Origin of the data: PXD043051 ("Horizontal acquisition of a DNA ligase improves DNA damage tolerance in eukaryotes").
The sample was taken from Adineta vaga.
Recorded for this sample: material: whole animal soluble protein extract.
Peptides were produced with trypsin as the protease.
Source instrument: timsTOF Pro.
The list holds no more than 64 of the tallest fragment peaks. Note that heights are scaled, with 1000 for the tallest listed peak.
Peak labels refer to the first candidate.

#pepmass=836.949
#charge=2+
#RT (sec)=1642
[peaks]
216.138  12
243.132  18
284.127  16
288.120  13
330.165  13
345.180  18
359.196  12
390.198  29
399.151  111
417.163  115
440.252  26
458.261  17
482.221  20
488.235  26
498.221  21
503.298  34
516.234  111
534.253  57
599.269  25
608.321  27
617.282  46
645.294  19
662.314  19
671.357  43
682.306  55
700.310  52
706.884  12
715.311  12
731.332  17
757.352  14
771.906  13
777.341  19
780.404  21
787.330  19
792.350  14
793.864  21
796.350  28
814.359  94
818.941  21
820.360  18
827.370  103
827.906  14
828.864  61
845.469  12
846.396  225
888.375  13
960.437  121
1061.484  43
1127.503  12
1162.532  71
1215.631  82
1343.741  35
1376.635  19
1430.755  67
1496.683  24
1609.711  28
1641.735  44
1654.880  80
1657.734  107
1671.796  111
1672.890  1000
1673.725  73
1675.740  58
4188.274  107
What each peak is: 503.298: y4+; 1215.631: y11+; 608.321: y11++; 1343.741: y12+ +K; 1430.755: y13+ +S; 780.404: y14++ +E; 243.132: b2+ +IE; 330.165: b3+ +S; 458.261: b4+ +K; 706.884: y13-H2O++; 440.252: b4-H2O+; 1672.890: parent+
Sequences that fit:
  IESKPDGTQTLTINR [good, 90%]
Molecular formula: C70H121N21O26 | Intensity explained: 36% | Backbone bonds with an ion: 5 of 14 | Order taken from the database: P5-L11, T12-R15